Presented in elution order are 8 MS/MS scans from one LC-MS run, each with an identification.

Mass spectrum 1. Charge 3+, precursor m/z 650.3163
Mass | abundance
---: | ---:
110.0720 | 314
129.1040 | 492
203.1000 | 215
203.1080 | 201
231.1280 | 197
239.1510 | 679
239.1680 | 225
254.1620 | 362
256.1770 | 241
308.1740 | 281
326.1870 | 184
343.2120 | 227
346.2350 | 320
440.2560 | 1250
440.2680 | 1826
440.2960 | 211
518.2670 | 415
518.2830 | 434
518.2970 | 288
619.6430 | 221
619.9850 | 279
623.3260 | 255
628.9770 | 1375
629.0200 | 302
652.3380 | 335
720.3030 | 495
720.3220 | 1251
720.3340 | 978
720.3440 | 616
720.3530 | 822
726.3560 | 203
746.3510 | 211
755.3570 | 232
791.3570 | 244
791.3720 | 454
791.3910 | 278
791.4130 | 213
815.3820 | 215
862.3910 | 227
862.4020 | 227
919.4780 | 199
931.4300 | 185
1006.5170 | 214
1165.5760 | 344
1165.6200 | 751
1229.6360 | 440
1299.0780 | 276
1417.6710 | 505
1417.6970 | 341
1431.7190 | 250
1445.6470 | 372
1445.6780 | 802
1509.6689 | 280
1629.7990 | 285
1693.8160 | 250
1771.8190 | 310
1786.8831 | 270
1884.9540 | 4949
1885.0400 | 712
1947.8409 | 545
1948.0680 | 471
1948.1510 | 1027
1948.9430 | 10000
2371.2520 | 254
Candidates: {"VRFDSDAASQRM(ox)EPRAP": "90%"}
Labelled peaks: 628.9770 [precursor-CH4SO+++], 440.2560 [y4], 720.3340 [b6], 1445.6780 [b13-CH4SO], 239.1510 [b2-NH3], 791.3720 [b7], 518.2670 [b4], 652.3380 [y6-CH4SO], 1509.6689 [b13], 256.1770 [b2], 862.4020 [b8], 343.2120 [y3], 931.4300 [b9-H2O], 326.1870 [y3-NH3]

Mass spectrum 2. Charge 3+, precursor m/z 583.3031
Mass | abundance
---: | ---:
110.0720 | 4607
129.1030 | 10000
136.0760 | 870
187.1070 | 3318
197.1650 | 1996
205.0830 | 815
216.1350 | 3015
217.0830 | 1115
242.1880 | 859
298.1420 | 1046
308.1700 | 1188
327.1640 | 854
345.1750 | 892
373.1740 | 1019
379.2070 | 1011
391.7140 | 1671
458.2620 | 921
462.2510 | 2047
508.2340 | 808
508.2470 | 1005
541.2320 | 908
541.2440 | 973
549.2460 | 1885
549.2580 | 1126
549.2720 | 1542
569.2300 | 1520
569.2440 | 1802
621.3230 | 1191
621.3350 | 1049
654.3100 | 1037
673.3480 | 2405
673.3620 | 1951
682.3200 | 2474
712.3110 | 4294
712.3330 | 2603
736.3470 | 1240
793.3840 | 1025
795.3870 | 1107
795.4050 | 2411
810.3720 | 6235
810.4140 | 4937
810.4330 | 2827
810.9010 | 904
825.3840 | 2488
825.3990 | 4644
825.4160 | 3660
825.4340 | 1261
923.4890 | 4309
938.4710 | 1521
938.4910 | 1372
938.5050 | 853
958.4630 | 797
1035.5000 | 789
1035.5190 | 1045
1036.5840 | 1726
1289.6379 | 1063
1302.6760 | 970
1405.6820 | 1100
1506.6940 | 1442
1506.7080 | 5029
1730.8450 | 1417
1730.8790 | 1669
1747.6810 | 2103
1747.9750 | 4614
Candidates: {"KITDSAGHILYSKEDA": "99%"}
Labelled peaks: 1506.7080 [y14], 810.4140 [b8], 825.3990 [y7], 110.0720 [Imm-H], 923.4890 [b9], 712.3110 [y6], 673.3480 [b7], 462.2510 [b9++], 549.2460 [y5], 1036.5840 [b10], 938.4910 [y8], 308.1700 [internal GHI], 1405.6820 [y13], 793.3840 [b8-NH3], 373.1740 [internal KED], 379.2070 [internal AGHI], 458.2620 [b4], 345.1750 [internal SKE], 136.0760 [Imm-Y], 242.1880 [b2], 327.1640 [internal SKE-H2O], 205.0830 [y2]

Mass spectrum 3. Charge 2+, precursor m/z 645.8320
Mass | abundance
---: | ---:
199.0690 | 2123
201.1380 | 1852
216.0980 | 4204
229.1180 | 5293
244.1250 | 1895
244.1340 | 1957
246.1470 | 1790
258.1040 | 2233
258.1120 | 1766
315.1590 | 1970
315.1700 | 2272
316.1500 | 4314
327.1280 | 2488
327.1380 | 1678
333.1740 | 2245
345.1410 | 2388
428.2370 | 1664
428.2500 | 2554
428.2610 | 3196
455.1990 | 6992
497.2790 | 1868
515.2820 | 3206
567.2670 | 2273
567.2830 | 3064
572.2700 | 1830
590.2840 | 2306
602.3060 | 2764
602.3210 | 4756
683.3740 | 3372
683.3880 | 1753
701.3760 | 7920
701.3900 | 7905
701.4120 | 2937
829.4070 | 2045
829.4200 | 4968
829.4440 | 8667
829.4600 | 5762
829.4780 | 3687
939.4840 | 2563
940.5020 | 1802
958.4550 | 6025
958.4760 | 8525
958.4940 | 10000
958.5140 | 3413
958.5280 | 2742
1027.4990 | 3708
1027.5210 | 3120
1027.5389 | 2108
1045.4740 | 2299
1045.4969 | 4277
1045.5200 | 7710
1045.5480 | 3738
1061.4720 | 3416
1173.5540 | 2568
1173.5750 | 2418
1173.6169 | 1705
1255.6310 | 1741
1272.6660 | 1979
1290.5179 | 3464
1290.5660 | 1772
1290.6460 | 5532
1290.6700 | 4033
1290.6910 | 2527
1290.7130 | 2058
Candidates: {"KDALSSVQESQV": "99%"}
Labelled peaks: 829.4440 [b8], 958.4760 [b9], 701.3760 [b7], 1045.5200 [b10], 1290.6460 [precursor], 229.1180 [y2-NH3], 602.3210 [b6], 316.1500 [y3-NH3], 1027.4990 [b10-H2O], 683.3740 [b7-H2O], 515.2820 [b5], 428.2500 [b4], 327.1280 [internal QES-H2O], 1173.5750 [b11], 345.1410 [internal QES], 590.2840 [y5], 315.1700 [b3], 333.1740 [y3], 244.1250 [b2], 497.2790 [b5-H2O], 572.2700 [y5-H2O], 246.1470 [y2]

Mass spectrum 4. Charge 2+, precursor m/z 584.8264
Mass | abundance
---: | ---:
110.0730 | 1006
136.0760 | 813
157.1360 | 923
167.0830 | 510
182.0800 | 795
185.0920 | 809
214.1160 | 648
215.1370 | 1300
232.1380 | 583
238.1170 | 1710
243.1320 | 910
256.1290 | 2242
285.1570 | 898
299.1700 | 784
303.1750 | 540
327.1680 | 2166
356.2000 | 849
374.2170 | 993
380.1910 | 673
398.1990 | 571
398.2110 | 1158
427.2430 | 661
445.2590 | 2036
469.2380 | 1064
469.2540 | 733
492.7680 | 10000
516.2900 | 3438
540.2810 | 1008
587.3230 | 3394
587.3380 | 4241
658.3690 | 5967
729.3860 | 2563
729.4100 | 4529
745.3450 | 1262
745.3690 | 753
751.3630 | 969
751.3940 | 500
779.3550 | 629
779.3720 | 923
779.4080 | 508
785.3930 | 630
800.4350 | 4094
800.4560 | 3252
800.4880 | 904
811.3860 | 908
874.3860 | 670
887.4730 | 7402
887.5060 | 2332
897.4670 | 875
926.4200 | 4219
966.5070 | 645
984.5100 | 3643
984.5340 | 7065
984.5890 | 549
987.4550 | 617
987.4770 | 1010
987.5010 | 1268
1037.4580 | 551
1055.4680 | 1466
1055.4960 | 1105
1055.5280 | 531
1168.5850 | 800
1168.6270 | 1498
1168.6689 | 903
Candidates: {"AIPSAAAAAAAAGR": "99%"}
Labelled peaks: 492.7680 [y12++], 887.4730 [y11], 984.5340 [y12], 658.3690 [y8], 729.4100 [y9], 800.4350 [y10], 516.2900 [y6], 587.3230 [y7], 256.1290 [internal PSA], 327.1680 [internal PSAA], 445.2590 [y5], 374.2170 [y4], 157.1360 [a2], 285.1570 [internal AAAA], 185.0920 [internal PS], 966.5070 [y12-H2O], 232.1380 [y2], 303.1750 [y3], 167.0830 [internal PS-H2O]

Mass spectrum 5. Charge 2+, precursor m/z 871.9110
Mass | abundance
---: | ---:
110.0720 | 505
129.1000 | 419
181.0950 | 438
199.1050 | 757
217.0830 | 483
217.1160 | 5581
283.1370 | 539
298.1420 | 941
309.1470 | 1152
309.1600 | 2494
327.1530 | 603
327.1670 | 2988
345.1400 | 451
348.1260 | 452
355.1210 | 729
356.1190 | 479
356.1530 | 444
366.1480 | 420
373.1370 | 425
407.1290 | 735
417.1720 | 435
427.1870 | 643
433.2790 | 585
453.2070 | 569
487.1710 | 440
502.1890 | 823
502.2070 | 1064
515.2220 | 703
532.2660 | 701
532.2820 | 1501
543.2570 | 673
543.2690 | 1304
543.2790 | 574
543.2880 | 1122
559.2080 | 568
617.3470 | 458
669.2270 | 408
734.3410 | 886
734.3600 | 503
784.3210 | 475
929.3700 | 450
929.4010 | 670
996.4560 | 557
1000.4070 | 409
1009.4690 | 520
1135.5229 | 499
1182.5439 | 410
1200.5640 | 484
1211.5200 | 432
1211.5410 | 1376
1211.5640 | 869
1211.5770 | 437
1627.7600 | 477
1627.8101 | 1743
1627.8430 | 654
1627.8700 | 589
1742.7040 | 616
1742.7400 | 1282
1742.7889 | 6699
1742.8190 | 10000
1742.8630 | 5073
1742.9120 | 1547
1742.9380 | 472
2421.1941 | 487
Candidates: {"DTQFVRFDSDAASQR": "90%"}
Labelled peaks: 532.2820 [y5], 1211.5410 [b10], 734.3410 [y7], 996.4560 [y9], 1009.4690 [b8], 1135.5229 [y10-NH3], 217.0830 [b2], 1627.7600 [y14], 345.1400 [b3]

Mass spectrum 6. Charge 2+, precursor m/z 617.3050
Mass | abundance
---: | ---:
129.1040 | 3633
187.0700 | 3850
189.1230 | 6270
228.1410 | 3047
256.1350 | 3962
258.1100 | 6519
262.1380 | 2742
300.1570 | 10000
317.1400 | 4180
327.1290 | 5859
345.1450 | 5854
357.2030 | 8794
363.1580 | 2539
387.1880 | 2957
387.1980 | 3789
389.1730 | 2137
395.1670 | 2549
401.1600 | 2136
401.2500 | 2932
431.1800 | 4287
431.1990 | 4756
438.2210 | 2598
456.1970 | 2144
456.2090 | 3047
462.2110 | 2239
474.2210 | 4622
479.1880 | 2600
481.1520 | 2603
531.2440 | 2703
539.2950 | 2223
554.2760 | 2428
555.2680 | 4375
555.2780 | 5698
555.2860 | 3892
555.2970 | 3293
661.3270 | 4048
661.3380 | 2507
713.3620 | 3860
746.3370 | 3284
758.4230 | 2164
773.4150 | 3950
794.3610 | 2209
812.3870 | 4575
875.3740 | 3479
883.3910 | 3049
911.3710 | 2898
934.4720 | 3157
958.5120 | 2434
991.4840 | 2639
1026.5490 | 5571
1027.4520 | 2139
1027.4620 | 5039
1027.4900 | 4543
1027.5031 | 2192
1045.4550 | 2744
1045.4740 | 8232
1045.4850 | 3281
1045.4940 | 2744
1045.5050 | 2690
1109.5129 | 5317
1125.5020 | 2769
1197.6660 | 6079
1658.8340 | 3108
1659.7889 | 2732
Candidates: {"DALSSVQESQVA": "95%"}
Labelled peaks: 300.1570 [b3], 189.1230 [y2], 555.2780 [b6-H2O], 1027.4620 [b10-H2O], 474.2210 [b5], 812.3870 [b8-H2O], 661.3270 [y6], 187.0700 [b2], 1045.4850 [b10], 456.2090 [b5-H2O], 387.1880 [b4]

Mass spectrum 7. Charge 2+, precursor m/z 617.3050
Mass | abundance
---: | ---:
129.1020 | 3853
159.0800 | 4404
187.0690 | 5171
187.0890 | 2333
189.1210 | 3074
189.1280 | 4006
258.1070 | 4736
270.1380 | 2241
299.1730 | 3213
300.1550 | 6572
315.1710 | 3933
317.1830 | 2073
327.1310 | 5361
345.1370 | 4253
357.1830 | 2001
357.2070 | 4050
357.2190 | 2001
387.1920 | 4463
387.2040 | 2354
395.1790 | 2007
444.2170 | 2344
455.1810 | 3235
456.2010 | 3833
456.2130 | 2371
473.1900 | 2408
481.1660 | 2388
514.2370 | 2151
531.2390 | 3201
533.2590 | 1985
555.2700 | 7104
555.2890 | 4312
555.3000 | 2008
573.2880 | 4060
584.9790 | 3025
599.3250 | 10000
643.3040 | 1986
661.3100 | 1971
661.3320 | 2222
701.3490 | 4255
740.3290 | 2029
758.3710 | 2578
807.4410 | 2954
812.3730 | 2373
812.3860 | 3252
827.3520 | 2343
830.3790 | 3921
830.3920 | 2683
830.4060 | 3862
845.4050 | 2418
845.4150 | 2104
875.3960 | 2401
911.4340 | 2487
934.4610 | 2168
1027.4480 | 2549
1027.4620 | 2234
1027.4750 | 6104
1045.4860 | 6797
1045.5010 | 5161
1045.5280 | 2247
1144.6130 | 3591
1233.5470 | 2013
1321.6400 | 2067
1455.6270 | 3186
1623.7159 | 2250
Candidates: {"DALSSVQESQVA": "98%"}
Labelled peaks: 555.2700 [b6-H2O], 1045.4860 [b10], 300.1550 [b3], 1027.4750 [b10-H2O], 187.0690 [b2], 387.1920 [b4], 701.3490 [b7], 573.2880 [b6], 299.1730 [y3-H2O], 189.1210 [y2], 830.3920 [b8], 812.3730 [b8-H2O], 456.2130 [b5-H2O], 934.4610 [y9], 317.1830 [y3], 643.3040 [y6-H2O], 533.2590 [y5], 661.3100 [y6]

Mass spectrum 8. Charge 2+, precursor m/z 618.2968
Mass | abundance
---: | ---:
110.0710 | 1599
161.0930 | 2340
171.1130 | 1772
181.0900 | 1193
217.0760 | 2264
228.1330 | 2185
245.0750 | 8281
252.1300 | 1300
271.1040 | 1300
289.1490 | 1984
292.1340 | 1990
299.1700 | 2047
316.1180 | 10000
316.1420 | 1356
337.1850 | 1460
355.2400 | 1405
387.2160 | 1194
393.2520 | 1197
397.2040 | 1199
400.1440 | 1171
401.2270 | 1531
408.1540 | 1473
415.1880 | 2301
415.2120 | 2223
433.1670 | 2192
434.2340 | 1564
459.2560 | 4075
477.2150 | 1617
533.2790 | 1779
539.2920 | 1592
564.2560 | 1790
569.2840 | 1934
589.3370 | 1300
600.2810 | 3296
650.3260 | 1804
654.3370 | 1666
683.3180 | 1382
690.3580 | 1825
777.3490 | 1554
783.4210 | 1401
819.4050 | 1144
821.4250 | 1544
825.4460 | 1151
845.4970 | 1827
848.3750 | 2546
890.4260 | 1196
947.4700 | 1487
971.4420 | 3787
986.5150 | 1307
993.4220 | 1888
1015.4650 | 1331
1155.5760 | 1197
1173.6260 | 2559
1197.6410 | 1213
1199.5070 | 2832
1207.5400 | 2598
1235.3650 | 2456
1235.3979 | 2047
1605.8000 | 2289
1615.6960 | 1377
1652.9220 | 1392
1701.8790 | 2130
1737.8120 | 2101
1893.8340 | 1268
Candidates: {"DEAVAYGAAVQAA": "85%"}
Labelled peaks: 316.1180 [b3], 245.0750 [b2], 459.2560 [y5], 848.3750 [b9], 161.0930 [y2], 415.1880 [b4], 289.1490 [y3], 777.3490 [b8], 821.4250 [y9], 947.4700 [b10]

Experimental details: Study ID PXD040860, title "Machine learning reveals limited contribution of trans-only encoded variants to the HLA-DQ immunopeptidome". The biological material was derived from Homo sapiens. Data were acquired on peptides that had not been treated with a protease. The experiment used TripleTOF 5600 as its mass spectrometer.